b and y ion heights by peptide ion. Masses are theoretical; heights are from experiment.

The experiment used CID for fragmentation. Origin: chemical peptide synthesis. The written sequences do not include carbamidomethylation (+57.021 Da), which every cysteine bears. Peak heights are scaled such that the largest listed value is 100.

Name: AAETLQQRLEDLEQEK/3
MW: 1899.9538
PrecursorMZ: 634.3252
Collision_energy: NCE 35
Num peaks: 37
202.611 1 y3++
267.132 1 y4++
272.124 5 b3+
276.155 1 y2+
373.172 5 b4+
381.187 1 y6++
404.214 4 y3+
445.709 1 y7++
449.741 17 b8++
486.256 10 b5+
502.251 3 y8++
506.283 20 b9++
533.257 7 y4+
570.804 24 b10++
580.301 13 y9++
614.314 15 b6+
628.318 54 b11++
644.331 28 y10++
646.341 9 y5+
684.859 2 b12++
708.360 78 y11++
742.373 5 b7+
749.381 3 b13++
761.368 24 y6+
764.902 37 y12++
813.410 13 b14++
815.426 75 y13++
877.931 13 b15++
879.947 100 y14++
890.410 19 y7+
898.474 4 b8+
915.466 6 y15++
1003.494 7 y8+
1011.558 1 b9+
1140.601 1 b10+
1255.628 1 b11+
1497.754 1 b13+

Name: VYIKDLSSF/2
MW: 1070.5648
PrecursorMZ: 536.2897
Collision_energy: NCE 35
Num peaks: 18
166.086 6 y1+
253.118 10 y2+
263.139 38 b2+
340.150 8 y3+
376.223 8 b3+
405.224 2 y7++
410.234 1 b7++
453.750 3 b8++
486.755 3 y8++
504.318 4 b4+
568.261 3 y5+
619.345 1 b5+
696.356 28 y6+
732.429 20 b6+
809.440 100 y7+
819.461 16 b7+
906.493 21 b8+
972.504 5 y8+

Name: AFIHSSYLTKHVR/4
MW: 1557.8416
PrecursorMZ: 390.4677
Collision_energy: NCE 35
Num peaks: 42
137.597 1 y2++
175.119 4 y1+
180.452 1 y4+++
206.127 8 y3++
214.134 1 y5+++
219.113 22 b2+
235.132 3 b4++
251.829 2 y6+++
270.174 9 y4++
274.187 2 y2+
278.648 4 b5++
306.184 2 y7+++
320.698 2 y5++
322.164 2 b6++
335.194 1 y8+++
364.205 4 y9+++
377.240 7 y6++
403.695 3 b7++
409.891 23 y10+++
411.246 6 y3+
429.228 1 b11+++
458.772 6 y7++
460.237 2 b8++
462.251 1 b12+++
469.256 3 b4+
496.609 100 y12+++
502.288 4 y8++
510.761 1 b9++
539.341 2 y4+
545.804 24 y9++
574.809 1 b10++
614.333 5 y10++
640.389 1 y5+
643.320 1 b6+
643.338 1 b11++
744.410 1 y12++
753.473 1 y6+
806.383 1 b7+
916.536 1 y7+
919.467 1 b8+
1003.568 1 y8+
1020.515 1 b9+

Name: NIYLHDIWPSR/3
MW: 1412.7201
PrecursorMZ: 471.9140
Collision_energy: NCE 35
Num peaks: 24
175.119 1 y1+
180.106 1 y3++
228.134 8 b2+
262.151 1 y2+
273.145 2 y4++
359.204 12 y3+
378.687 1 b6++
387.201 2 y6++
391.198 1 b3+
435.229 3 b7++
504.282 1 b4+
512.272 7 y8++
528.269 9 b8++
545.283 6 y4+
593.804 100 y9++
620.311 1 b10++
641.341 1 b5+
650.346 3 y10++
658.367 1 y5+
756.367 1 b6+
773.394 1 y6+
869.452 2 b7+
910.453 1 y7+
1055.531 1 b8+

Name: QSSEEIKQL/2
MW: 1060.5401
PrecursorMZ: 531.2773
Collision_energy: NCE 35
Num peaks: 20
216.098 7 b2+
251.173 1 y4++
260.160 25 y2+
303.130 1 b3+
380.216 3 y6++
388.255 100 y3+
401.701 3 b7++
423.732 3 y7++
432.173 3 b4+
465.730 27 b8++
467.248 2 y8++
501.340 38 y4+
561.215 10 b5+
630.382 22 y5+
674.299 22 b6+
759.425 7 y6+
802.394 39 b7+
846.457 19 y7+
930.453 4 b8+
933.489 3 y8+

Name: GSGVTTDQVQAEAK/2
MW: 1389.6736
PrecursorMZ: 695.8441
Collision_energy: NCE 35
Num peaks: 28
202.082 1 b3+
218.150 8 y2+
301.151 12 b4+
347.193 7 y3+
387.211 1 y7++
402.198 9 b5+
418.230 23 y4+
495.249 1 y9++
503.246 5 b6+
545.772 7 y10++
546.288 35 y5+
595.307 6 y11++
618.273 6 b7+
623.817 10 y12++
645.357 20 y6+
667.333 1 y13++
746.332 5 b8+
773.415 18 y7+
845.400 12 b9+
888.442 44 y8+
973.458 13 b10+
989.490 49 y9+
1044.496 8 b11+
1090.537 100 y10+
1173.538 15 b12+
1189.606 1 y11+
1244.575 6 b13+
1246.627 1 y12+

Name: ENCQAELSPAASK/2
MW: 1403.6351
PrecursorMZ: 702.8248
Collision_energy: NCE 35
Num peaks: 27
234.145 8 y2+
244.093 2 b2+
305.182 5 y3+
337.198 1 y7++
376.219 2 y4+
404.123 4 b3+
437.237 1 y9++
473.272 75 y5+
501.267 2 y10++
532.182 4 b4+
560.304 100 y6+
581.282 27 y11++
603.219 9 b5+
638.304 7 y12++
673.388 50 y7+
732.262 7 b6+
802.430 51 y8+
845.346 16 b7+
873.468 37 y9+
932.378 15 b8+
1001.526 16 y10+
1029.431 1 b9+
1100.468 4 b10+
1161.557 5 y11+
1171.505 9 b11+
1258.537 4 b12+
1275.600 1 y12+

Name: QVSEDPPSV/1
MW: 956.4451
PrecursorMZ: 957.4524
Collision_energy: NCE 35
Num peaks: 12
302.171 4 y3+
315.166 1 b3+
399.224 100 y4+
444.209 1 b4+
514.251 9 y5+
559.236 3 b5+
643.293 1 y6+
656.289 3 b6+
730.325 13 y7+
753.341 1 b7+
829.394 1 y8+
840.373 14 b8+

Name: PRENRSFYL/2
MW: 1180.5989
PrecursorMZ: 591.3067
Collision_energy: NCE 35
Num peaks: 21
249.127 3 b4++
254.161 22 b2+
295.165 19 y2+
327.178 23 b5++
343.187 2 y5++
370.694 13 b6++
383.204 20 b3+
400.208 10 y6++
442.234 6 y3+
444.228 16 b7++
497.247 9 b4+
525.759 100 b8++
529.266 8 y4+
542.780 29 y8++
653.348 6 b5+
685.367 6 y5+
799.410 42 y6+
887.448 1 b7+
928.452 32 y7+
1050.512 3 b8+
1084.553 1 y8+